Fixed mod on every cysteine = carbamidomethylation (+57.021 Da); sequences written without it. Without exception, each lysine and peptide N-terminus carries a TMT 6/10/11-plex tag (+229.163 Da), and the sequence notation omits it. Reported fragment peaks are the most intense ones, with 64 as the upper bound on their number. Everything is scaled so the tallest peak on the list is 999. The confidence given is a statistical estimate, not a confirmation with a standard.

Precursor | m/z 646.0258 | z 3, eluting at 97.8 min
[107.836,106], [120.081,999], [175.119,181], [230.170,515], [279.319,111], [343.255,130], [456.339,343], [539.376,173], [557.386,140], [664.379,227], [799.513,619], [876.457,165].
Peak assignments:
175.119: y1
664.379: y6
876.457: y8
343.255: b1
456.339: b2
557.386: b3
799.513: b5
539.376: b3-H2O
120.081: imm(F)
230.170: tag ion
Possible peptides:
1. LITLEFNPDYAAIAR (confidence 99%)
Neutral mass: 1935.056 Da | Residues the ladder does not order: L4-E5, F6-N7, P8-D9, Y10-A14

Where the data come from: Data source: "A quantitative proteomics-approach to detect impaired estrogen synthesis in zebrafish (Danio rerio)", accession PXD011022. This one is from Danio rerio. Zebrafish were exposed for 21 days to the aromatase inhibitor fadrozole at 0, 0.1, 1 and 10 µg/L in a fish short-term reproduction assay to link aromatase inhibition with reproductive effects. Liver and gonad proteomes of each sex were quantified by TMT-6plex, with the dose groups and replicates pooled into one multiplexed run per tissue. Digestion protease: trypsin. MS instrument: Q Exactive.